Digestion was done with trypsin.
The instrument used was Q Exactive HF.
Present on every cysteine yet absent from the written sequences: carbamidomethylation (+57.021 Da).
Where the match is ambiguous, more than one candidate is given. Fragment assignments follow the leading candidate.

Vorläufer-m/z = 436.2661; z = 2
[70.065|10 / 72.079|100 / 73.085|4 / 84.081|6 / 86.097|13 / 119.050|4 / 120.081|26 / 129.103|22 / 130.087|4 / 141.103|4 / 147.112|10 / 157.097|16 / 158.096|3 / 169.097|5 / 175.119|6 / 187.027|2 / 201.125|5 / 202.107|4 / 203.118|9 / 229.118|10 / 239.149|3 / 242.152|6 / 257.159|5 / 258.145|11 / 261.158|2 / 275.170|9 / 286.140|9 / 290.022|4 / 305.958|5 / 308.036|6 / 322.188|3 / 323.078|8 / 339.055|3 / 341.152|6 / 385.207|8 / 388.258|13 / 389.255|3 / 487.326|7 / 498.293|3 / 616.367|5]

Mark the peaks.
V immonium at 72.079, K-NH3 immonium at 84.081, L/I immonium at 86.097, a_2 at 129.103, y_1-NH3 at 130.087, y_1 at 147.112, b_2 at 157.097, VE-CO internal at 201.125, VE internal at 229.118, LQ internal at 242.152, y_2-H2O at 257.159, y_2-NH3 at 258.145, y_2 at 275.170, GVE internal at 286.140, b_4 at 385.207, y_3 at 388.258, y_4 at 487.326, y_5 at 616.367

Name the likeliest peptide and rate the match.
VGVEVLQK (almost certain, 99%)